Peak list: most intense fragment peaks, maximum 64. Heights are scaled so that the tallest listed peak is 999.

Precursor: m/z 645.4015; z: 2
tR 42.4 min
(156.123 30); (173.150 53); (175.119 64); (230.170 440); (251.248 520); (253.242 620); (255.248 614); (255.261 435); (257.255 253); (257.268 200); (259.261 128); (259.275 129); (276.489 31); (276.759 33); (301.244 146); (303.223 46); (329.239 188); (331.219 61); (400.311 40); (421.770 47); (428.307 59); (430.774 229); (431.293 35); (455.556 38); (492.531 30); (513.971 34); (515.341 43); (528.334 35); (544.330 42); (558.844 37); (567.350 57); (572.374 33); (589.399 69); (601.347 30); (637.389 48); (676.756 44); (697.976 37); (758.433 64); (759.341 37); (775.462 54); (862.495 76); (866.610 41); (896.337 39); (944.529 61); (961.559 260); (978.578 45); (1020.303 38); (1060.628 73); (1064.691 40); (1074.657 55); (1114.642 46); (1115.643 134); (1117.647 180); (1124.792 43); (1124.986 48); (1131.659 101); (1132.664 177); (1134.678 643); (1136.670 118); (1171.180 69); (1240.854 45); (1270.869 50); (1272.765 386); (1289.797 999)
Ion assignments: 175.119 is y_1+, 589.399 is y_3+, 775.462 is y_5+, 862.495 is y_6+, 961.559 is y_7+, 329.239 is b_1+, 428.307 is b_2+, 515.341 is b_3+, 572.374 is y_3-NH3+, 944.529 is y_7-NH3+, 301.244 is a_1+, 400.311 is a_2+, 1289.797 is prec+, 230.170 is whole tag
Candidates:
* [TMT6plex]-VVSGEGK[TMT6plex]R (prob. 90%)
Formula: C50[13C]8H102N14[15N]2O16
Calculated mass: 1288.7869 Da
Error: +1.2 ppm
Bonds covered: 5 of 7
Residues whose order the peaks leave open: G4-E5, G6-K7

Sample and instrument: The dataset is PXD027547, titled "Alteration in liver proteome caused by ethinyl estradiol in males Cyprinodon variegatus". Organism: Cyprinodon variegatus. Sample conditions: run type: fraction series; material: liver; sex: male; TMT mix: 5 ethinyl estradiol 100 ng/L pools and 5 solvent control (DMSO) pools; time: 7 days exposure. Protease used: trypsin. The instrument in this experiment was LTQ Orbitrap Elite.